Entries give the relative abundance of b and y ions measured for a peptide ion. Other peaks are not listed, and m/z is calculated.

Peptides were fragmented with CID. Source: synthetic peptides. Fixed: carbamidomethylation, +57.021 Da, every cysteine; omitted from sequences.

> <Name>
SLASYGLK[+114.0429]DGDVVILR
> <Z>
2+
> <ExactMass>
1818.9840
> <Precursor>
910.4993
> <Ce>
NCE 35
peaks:
• 272.160 | 2 [b3]
• 288.203 | 11 [y2]
• 359.193 | 3 [b4]
• 401.287 | 34 [y3]
• 500.355 | 31 [y4]
• 522.256 | 2 [b5]
• 525.267 | 1 [b9^2]
• 564.822 | 8 [y9^2]
• 579.277 | 3 [b6]
• 599.424 | 38 [y5]
• 611.291 | 2 [b11^2]
• 621.364 | 6 [y10^2]
• 649.875 | 18 [y11^2]
• 692.361 | 5 [b7]
• 714.451 | 11 [y6]
• 731.407 | 46 [y12^2]
• 771.472 | 63 [y7]
• 774.923 | 58 [y13^2]
• 810.441 | 49 [y14^2]
• 823.443 | 2 [b15^2]
• 886.499 | 100 [y8]
• 934.499 | 22 [b8]
• 1049.526 | 27 [b9]
• 1106.548 | 3 [b10]
• 1128.637 | 93 [y9]
• 1221.575 | 14 [b11]
• 1241.721 | 23 [y10]
• 1298.743 | 97 [y11]
• 1320.643 | 15 [b12]
• 1419.711 | 23 [b13]
• 1461.806 | 15 [y12]
• 1532.796 | 16 [b14]
• 1548.838 | 6 [y13]
• 1619.875 | 2 [y14]
• 1645.880 | 13 [b15]

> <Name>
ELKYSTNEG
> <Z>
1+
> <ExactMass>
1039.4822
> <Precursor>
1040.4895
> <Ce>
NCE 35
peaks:
• 319.125 | 1 [y3]
• 371.229 | 4 [b3]
• 420.173 | 2 [y4]
• 507.205 | 3 [y5]
• 534.292 | 32 [b4]
• 621.324 | 25 [b5]
• 670.268 | 38 [y6]
• 722.372 | 22 [b6]
• 798.363 | 100 [y7]
• 836.415 | 36 [b7]
• 911.447 | 62 [y8]
• 965.457 | 97 [b8]

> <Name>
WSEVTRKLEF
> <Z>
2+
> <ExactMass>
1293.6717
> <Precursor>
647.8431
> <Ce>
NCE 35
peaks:
• 274.119 | 7 [b2]
• 295.129 | 10 [y2]
• 380.193 | 5 [b6^2]
• 397.232 | 1 [y6^2]
• 403.161 | 8 [b3]
• 408.213 | 21 [y3]
• 444.240 | 2 [b7^2]
• 446.766 | 5 [y7^2]
• 500.782 | 30 [b8^2]
• 502.230 | 11 [b4]
• 511.287 | 20 [y8^2]
• 536.308 | 9 [y4]
• 554.803 | 39 [y9^2]
• 565.304 | 100 [b9^2]
• 603.277 | 5 [b5]
• 692.409 | 9 [y5]
• 759.378 | 12 [b6]
• 793.457 | 32 [y6]
• 887.473 | 22 [b7]
• 892.525 | 25 [y7]
• 1000.557 | 29 [b8]
• 1021.568 | 21 [y8]
• 1108.600 | 10 [y9]
• 1129.600 | 2 [b9]

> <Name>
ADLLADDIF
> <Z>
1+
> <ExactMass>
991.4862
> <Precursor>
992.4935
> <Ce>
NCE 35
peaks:
• 413.239 | 3 [b4]
• 484.277 | 2 [b5]
• 580.261 | 2 [y5]
• 599.304 | 4 [b6]
• 693.345 | 2 [y6]
• 714.330 | 16 [b7]
• 827.415 | 100 [b8]

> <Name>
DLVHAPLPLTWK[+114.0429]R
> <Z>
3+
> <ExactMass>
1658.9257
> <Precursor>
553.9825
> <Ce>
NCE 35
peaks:
• 175.119 | 8 [y1]
• 209.132 | 3 [y2^2]
• 229.118 | 10 [b2]
• 233.126 | 5 [b4^2]
• 268.645 | 2 [b5^2]
• 302.172 | 3 [y3^2]
• 317.171 | 7 [b6^2]
• 328.187 | 6 [b3]
• 352.696 | 28 [y4^2]
• 373.713 | 40 [b7^2]
• 409.238 | 6 [y5^2]
• 417.257 | 30 [y2]
• 422.240 | 94 [b8^2]
• 457.764 | 92 [y6^2]
• 465.246 | 22 [b4]
• 478.782 | 37 [b9^2]
• 514.306 | 24 [y7^2]
• 529.306 | 59 [b10^2]
• 536.283 | 92 [b5]
• 562.832 | 5 [y8^2]
• 598.351 | 33 [y9^2]
• 603.336 | 60 [y3]
• 622.345 | 6 [b11^2]
• 633.336 | 10 [b6]
• 666.880 | 25 [y10^2]
• 704.384 | 87 [y4]
• 716.415 | 39 [y11^2]
• 743.414 | 10 [b12^2]
• 746.420 | 100 [b7]
• 772.957 | 10 [y12^2]
• 817.468 | 15 [y5]
• 843.472 | 3 [b8]
• 914.521 | 9 [y6]
• 956.556 | 15 [b9]
• 1057.604 | 2 [b10]
• 1124.657 | 1 [y8]

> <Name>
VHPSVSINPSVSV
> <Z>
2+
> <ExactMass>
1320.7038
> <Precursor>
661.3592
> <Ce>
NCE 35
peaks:
• 205.118 | 20 [y2]
• 237.135 | 8 [b2]
• 304.187 | 4 [y3]
• 334.187 | 2 [b3]
• 421.219 | 2 [b4]
• 466.253 | 7 [b9^2]
• 488.271 | 72 [y5]
• 509.769 | 15 [b10^2]
• 520.288 | 12 [b5]
• 559.304 | 61 [b11^2]
• 602.314 | 90 [y6]
• 602.820 | 100 [b12^2]
• 607.320 | 18 [b6]
• 611.825 | 19 [y12^2]
• 715.398 | 1 [y7]
• 720.404 | 40 [b7]
• 802.430 | 13 [y8]
• 834.447 | 96 [b8]
• 901.499 | 4 [y9]
• 931.500 | 4 [b9]
• 988.531 | 2 [y10]
• 1018.532 | 16 [b10]
• 1085.584 | 10 [y11]
• 1117.600 | 87 [b11]
• 1204.632 | 1 [b12]

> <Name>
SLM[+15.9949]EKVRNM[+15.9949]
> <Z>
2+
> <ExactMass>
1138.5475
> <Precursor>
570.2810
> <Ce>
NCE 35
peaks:
• 201.123 | 9 [b2]
• 280.096 | 15 [y2]
• 348.159 | 17 [b3]
• 396.705 | 8 [y6^2]
• 436.197 | 45 [y3]
• 470.223 | 100 [y7^2]
• 477.201 | 25 [b4]
• 487.758 | 12 [b8^2]
• 526.765 | 2 [y8^2]
• 535.266 | 65 [y4]
• 605.296 | 8 [b5]
• 663.361 | 32 [y5]
• 704.365 | 32 [b6]
• 792.403 | 52 [y6]
• 939.439 | 15 [y7]
• 974.509 | 5 [b8]

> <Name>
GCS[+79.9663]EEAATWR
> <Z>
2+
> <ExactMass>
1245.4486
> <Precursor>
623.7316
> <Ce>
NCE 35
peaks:
• 175.119 | 1 [y1]
• 218.059 | 14 [b2]
• 302.664 | 1 [y5^2]
• 361.198 | 50 [y2]
• 385.058 | 7 [b3]
• 431.706 | 2 [y7^2]
• 462.246 | 100 [y3]
• 514.100 | 7 [b4]
• 515.206 | 6 [y8^2]
• 533.283 | 76 [y4]
• 595.221 | 16 [y9^2]
• 604.320 | 90 [y5]
• 643.143 | 12 [b5]
• 714.180 | 12 [b6]
• 733.363 | 47 [y6]
• 785.217 | 27 [b7]
• 862.405 | 16 [y7]
• 886.265 | 13 [b8]
• 1029.404 | 21 [y8]
• 1072.344 | 5 [b9]

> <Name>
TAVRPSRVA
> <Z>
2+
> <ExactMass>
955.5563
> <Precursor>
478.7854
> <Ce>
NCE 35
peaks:
• 173.092 | 50 [b2]
• 272.160 | 13 [b3]
• 343.209 | 100 [y6^2]
• 345.224 | 10 [y3]
• 384.727 | 20 [b7^2]
• 392.743 | 39 [y7^2]
• 428.262 | 19 [b4]
• 432.257 | 1 [y4]
• 434.262 | 3 [b8^2]
• 529.309 | 16 [y5]
• 612.346 | 6 [b6]
• 685.410 | 67 [y6]
• 768.448 | 4 [b7]
• 784.479 | 6 [y7]

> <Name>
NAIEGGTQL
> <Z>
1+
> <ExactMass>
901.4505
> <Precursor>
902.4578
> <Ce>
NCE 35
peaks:
• 260.160 | 1 [y2]
• 299.171 | 8 [b3]
• 361.208 | 4 [y3]
• 418.230 | 2 [y4]
• 428.214 | 11 [b4]
• 475.251 | 32 [y5]
• 485.235 | 7 [b5]
• 542.257 | 15 [b6]
• 604.294 | 73 [y6]
• 643.305 | 45 [b7]
• 717.378 | 40 [y7]
• 771.363 | 100 [b8]
• 788.415 | 9 [y8]

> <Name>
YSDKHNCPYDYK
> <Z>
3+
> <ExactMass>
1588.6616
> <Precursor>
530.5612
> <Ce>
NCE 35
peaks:
• 247.616 | 3 [b4^2]
• 251.103 | 1 [b2]
• 310.176 | 68 [y2]
• 373.167 | 3 [b6^2]
• 453.182 | 18 [b7^2]
• 480.200 | 3 [y7^2]
• 548.729 | 3 [y8^2]
• 612.777 | 3 [y9^2]
• 640.754 | 100 [b10^2]
• 670.290 | 7 [y10^2]
• 685.319 | 16 [y5]
• 713.806 | 22 [y11^2]
• 722.285 | 6 [b11^2]
• 845.350 | 1 [y6]
• 905.357 | 3 [b7]

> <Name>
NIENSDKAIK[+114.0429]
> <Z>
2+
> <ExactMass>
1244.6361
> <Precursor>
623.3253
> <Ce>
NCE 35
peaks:
• 228.134 | 9 [b2]
• 261.156 | 59 [y1]
• 344.703 | 2 [y5^2]
• 357.177 | 10 [b3]
• 374.240 | 17 [y2]
• 388.219 | 2 [y6^2]
• 401.190 | 9 [b7^2]
• 436.709 | 2 [b8^2]
• 445.277 | 12 [y3]
• 471.220 | 4 [b4]
• 509.762 | 73 [y8^2]
• 558.252 | 15 [b5]
• 566.304 | 91 [y9^2]
• 573.372 | 20 [y4]
• 673.279 | 16 [b6]
• 688.399 | 10 [y5]
• 775.431 | 11 [y6]
• 801.374 | 9 [b7]
• 872.411 | 22 [b8]
• 889.474 | 30 [y7]
• 985.495 | 100 [b9]
• 1018.516 | 38 [y8]